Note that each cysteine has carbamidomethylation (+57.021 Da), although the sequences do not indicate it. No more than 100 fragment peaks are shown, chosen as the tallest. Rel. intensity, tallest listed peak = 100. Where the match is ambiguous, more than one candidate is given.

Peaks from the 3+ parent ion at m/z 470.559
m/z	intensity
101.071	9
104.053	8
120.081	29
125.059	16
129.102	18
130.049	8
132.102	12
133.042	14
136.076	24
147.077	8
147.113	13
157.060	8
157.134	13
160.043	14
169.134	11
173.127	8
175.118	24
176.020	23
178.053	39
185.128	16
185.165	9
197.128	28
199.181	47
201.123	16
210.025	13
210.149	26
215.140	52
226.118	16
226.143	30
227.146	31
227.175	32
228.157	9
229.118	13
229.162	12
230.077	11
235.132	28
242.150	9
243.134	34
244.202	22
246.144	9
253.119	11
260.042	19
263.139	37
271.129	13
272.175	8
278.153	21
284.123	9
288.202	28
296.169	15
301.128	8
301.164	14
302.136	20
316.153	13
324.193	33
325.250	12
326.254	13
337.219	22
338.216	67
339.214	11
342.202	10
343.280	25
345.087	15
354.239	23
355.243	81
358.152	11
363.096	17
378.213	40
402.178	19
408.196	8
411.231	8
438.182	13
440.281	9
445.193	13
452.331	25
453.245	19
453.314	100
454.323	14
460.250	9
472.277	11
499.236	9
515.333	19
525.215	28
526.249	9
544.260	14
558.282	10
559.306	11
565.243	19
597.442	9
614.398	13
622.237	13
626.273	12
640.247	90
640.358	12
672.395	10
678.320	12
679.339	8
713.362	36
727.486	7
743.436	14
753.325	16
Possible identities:
- EIVSDLIDSCMK, 99%
Chemical formula: C58H100N14O22S2
Calculated mass: 1408.6578 Da
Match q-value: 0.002
From protein: A-kinase anchor protein 4 (AKAP4, Q5JQC9)
Location: 377-388
Species: Homo sapiens
Neutral mass: 1408.655 Da
Order not shown by the fragments: E1-I2, S4-D5
Fragment ions:
640.25,y(5)
215.14,a(2)
243.13,b(2)
324.19,b(3)-H2O
525.22,y(4)
278.15,y(2)
129.10,y(1)-H2O
753.33,y(6)
133.04,immonium C(cam)
544.26,b(5)
622.24,y(5)-H2O
438.18,y(3)
147.11,y(1)
342.20,b(3)
526.25,b(5)-H2O
104.05,immonium M

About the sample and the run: Origin (species): Homo sapiens. Proteins were subjected to digestion with trypsin. MS used: Orbitrap Fusion Lumos.